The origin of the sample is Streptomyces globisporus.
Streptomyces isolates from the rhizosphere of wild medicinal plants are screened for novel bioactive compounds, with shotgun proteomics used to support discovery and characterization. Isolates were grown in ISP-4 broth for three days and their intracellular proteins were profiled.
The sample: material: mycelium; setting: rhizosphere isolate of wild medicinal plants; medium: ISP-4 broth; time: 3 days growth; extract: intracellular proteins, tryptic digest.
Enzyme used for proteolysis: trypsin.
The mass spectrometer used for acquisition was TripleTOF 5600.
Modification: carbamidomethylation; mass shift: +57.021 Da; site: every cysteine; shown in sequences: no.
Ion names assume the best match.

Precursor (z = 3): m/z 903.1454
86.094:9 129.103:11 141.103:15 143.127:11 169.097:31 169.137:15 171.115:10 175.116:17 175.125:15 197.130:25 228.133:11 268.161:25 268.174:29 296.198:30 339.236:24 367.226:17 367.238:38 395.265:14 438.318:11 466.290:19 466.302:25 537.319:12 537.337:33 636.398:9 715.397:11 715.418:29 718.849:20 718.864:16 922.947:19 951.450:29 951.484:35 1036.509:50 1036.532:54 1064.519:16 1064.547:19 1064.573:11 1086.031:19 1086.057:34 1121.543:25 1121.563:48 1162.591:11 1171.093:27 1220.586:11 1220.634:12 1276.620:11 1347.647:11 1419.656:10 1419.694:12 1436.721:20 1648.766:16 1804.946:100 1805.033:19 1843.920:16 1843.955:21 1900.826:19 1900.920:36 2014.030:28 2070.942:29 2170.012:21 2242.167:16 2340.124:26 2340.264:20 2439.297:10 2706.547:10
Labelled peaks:
86.094 Imm-L/I
141.103 a2
169.097 b2
175.116 y1
197.130 PV internal
228.133 AVG internal
268.161 b3
296.198 PVV internal
339.236 a4
367.238 b4
395.265 PVVV internal
466.302 b5
537.337 b6
636.398 b7
715.418 y6
718.864 y12²⁺
922.947 y16²⁺
951.484 y17²⁺
1036.532 y19²⁺
1064.547 y9
1086.057 y20²⁺
1121.563 y21²⁺
1162.591 y22-NH3²⁺
1171.093 y22²⁺
1220.634 y23²⁺
1419.694 y12-NH3
1436.721 y12
1648.766 y14
2242.167 y21
Match: APVVVAVGLGPVPDKEDAYDAEALRR
Reliability: confident
PTMs: none; Elemental formula: C120H195N33O38; Precursor mass error: -7.3 ppm; Matched intensity: 48%; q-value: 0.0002; Protein match: Probable cytosol aminopeptidase (pepA, A0ABM9GS58); Species: Streptomyces globisporus; Observed mass: 2706.414 Da